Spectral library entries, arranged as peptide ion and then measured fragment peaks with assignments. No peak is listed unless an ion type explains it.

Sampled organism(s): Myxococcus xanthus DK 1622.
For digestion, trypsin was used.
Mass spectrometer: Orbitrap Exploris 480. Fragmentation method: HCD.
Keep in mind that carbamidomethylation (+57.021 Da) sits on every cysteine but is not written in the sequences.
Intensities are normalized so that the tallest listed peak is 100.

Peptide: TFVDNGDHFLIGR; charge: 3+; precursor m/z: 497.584
(345.225, 16%) (y3)
(371.721, 15%) (y6^2+)
(429.235, 5%) (y7^2+)
(457.745, 12%) (y8^2+)
(458.311, 23%) (y4)
(506.256, 11%) (y9-NH3^2+)
(514.767, 50%) (y9^2+)
(563.279, 7%) (y10-H2O^2+)
(563.771, 13%) (y10-NH3^2+)
(572.281, 63%) (y10^2+)
(605.379, 25%) (y5)
(612.814, 7%) (y11-H2O^2+)
(613.297, 15%) (y11-NH3^2+)
(621.815, 100%) (y11^2+)
(695.354, 12%) (y12^2+)
(742.434, 18%) (y6)
(857.467, 5%) (y7)
(914.479, 10%) (y8)
(1011.493, 6%) (y9-NH3)
(1028.527, 8%) (y9)
(1143.558, 8%) (y10)
Confidence: confident

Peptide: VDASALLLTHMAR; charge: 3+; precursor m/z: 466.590
(254.150, 27%) (int. SAL-H2O)
(256.093, 16%) (int. DAS-H2O)
(257.631, 4%) (y4^2+)
(272.161, 31%) (int. SAL)
(274.103, 12%) (int. DAS)
(286.140, 7%) (b3)
(298.212, 6%) (int. ALL)
(308.155, 8%) (y5^2+)
(343.197, 11%) (int. ASAL)
(345.141, 14%) (int. DASA)
(355.163, 3%) (b4-H2O)
(364.697, 10%) (y6^2+)
(377.196, 11%) (y3)
(385.246, 16%) (int. SALL)
(412.229, 4%) (y7-H2O^2+)
(421.239, 21%) (y7^2+)
(477.781, 23%) (y8^2+)
(504.295, 4%) (y9-H2O^2+)
(513.299, 19%) (y9^2+)
(514.252, 34%) (y4)
(547.811, 4%) (y10-H2O^2+)
(556.815, 24%) (y10^2+)
(583.333, 6%) (y11-H2O^2+)
(592.333, 25%) (y11^2+)
(598.277, 3%) (y5-NH3)
(615.303, 74%) (y5)
(640.848, 4%) (y12-H2O^2+)
(649.849, 21%) (y12^2+)
(710.380, 5%) (y6-H2O)
(711.365, 3%) (y6-NH3)
(728.387, 100%) (y6)
(824.451, 4%) (y7-NH3)
(841.471, 77%) (y7)
(954.555, 27%) (y8)
(1025.600, 11%) (y9)
(1112.625, 7%) (y10)
Confidence: confident

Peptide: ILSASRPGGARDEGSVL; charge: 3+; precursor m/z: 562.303
(388.199, 2%) (y7^2+)
(402.207, 2%) (int. SASR)
(556.297, 2%) (precursor-H2O^3+)
(650.824, 3%) (y13^2+)
(677.346, 2%) (y14-H2O^2+)
(686.350, 7%) (y14^2+)
(718.864, 2%) (b15-H2O^2+)
(719.359, 2%) (b15-NH3^2+)
(720.872, 4%) (y15-H2O^2+)
(721.360, 4%) (y15-NH3^2+)
(727.871, 6%) (b15^2+)
(729.869, 100%) (y15^2+)
(777.409, 9%) (b16^2+)
(786.410, 27%) (y16^2+)
(846.428, 5%) (y8)
(1057.511, 2%) (y11)
Confidence: confident